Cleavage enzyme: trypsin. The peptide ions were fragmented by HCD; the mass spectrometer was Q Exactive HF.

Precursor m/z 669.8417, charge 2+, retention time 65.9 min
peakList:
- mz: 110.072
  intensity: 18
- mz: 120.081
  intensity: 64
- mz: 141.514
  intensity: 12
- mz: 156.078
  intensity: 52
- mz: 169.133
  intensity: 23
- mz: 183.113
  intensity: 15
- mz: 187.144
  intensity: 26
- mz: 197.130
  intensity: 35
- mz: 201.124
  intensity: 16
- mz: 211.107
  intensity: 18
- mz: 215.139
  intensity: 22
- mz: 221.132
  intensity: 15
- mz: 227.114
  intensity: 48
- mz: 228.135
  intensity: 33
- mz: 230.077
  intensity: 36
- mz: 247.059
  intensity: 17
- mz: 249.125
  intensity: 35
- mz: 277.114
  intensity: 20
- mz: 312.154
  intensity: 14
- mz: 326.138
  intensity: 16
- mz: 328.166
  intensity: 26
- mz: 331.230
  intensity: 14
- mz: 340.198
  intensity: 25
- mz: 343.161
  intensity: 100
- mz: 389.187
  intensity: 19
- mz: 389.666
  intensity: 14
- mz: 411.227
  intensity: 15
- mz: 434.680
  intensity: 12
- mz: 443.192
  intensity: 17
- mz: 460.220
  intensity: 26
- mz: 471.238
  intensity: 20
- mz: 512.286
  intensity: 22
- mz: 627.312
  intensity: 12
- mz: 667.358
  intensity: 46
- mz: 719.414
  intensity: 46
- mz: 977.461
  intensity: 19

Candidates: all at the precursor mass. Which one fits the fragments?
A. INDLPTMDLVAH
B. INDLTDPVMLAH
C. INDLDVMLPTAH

Candidate B.

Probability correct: 0.99
Marked peaks: {"343.161": "b3", "156.078": "y1", "227.114": "y2", "667.358": "y6", "228.135": "b2", "328.166": "internal PVM", "340.198": "y3", "471.238": "y4", "211.107": "b2-17", "110.072": "H immonium", "326.138": "b3-17", "312.154": "internal DPV"}